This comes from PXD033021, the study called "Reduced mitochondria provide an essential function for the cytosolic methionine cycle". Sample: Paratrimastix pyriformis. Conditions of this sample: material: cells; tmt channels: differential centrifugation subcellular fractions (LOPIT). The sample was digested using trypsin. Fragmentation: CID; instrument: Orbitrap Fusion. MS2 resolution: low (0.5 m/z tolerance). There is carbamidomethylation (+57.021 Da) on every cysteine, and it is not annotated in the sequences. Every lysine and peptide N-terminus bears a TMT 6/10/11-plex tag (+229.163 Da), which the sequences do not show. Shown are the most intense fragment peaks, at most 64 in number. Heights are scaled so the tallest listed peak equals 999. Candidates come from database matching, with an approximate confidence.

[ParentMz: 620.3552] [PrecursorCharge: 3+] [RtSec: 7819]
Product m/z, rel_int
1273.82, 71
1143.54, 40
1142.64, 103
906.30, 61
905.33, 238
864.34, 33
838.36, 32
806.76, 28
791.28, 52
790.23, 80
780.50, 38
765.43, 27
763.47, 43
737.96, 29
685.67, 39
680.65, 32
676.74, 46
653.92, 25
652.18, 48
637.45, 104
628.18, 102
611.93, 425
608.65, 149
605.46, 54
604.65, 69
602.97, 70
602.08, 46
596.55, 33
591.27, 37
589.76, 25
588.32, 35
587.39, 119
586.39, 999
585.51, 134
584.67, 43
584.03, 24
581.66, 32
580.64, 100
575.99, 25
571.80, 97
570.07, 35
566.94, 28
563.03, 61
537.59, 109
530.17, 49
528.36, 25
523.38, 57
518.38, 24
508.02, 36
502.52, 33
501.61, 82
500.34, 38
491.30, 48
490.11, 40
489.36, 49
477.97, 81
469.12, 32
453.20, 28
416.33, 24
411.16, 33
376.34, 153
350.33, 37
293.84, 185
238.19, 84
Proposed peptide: NM[Oxidation]WIDPASLPLK (99%)
PTMs: oxidation on M2
Molecular formula: C80[13C]8H141N17[15N]2O22S
Mass error: +0.5 ppm
Share of listed intensity explained: 52%
Bonds covered: 8 of 11
Protein's organism: Paratrimastix pyriformis
Measured neutral mass: 1858.044 Da
Residues the ladder does not order: N1-M2, W3-D5
Annotated peaks: y(3)(2+) = 293.84; y(1) = 376.34; y(7)(2+) = 477.97; y(2) = 489.36; b(2) = 491.30; b(6)(2+) = 501.61; b(7)(2+) = 537.59; b(8)-18(2+) = 571.80; b(8)(2+) = 580.64; y(3) = 586.39; y(3) iso1 = 587.39; b(9)-18(2+) = 628.18; b(9)(2+) = 637.45; b(5) = 905.33; b(5) iso1 = 906.30; b(8)-18 = 1142.64; b(9) = 1273.82